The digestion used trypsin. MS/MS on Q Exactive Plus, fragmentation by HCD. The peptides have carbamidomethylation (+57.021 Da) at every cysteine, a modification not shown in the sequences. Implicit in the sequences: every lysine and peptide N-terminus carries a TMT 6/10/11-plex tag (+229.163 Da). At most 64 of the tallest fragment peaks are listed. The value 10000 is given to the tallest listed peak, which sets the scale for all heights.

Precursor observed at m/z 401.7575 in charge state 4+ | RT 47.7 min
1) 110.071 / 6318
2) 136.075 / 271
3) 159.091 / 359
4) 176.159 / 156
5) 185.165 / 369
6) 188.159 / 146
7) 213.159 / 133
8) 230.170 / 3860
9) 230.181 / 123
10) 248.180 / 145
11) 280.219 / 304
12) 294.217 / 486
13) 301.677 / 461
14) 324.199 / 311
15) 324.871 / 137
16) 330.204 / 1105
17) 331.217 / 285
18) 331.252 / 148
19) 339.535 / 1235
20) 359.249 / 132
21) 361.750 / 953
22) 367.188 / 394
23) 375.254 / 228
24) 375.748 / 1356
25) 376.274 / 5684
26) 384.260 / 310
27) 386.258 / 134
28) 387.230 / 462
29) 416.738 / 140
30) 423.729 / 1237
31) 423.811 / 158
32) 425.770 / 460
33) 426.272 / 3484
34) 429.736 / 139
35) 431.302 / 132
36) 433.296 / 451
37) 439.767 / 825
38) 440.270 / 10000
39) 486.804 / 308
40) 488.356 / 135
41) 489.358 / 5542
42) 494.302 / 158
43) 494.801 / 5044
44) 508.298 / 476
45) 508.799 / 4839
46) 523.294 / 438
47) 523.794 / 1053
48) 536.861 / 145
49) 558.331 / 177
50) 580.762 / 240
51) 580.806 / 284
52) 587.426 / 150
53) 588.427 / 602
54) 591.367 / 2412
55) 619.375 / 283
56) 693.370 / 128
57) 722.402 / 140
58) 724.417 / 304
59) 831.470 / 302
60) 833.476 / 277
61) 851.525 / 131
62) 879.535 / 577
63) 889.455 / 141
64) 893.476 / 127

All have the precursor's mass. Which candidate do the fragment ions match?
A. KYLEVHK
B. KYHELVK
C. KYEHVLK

Option: C; peptide: KYEHVLK. Series b and y, matched ions: 4 for A, 7 for B and 11 for C.

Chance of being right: 99%
Identified fragments: 110.071 is imm H; 136.075 is imm Y; 185.165 is VL-CO internal; 213.159 is VL internal; 230.170 is intact tag; 294.217 is b1^2; 339.535 is b4^3; 359.249 is y1-NH3; 375.748 is b2^2; 376.274 is y1; 440.270 is b3^2; 489.358 is y2; 508.799 is b4^2; 558.331 is b5^2; 587.426 is b1; 588.427 is y3; 879.535 is b3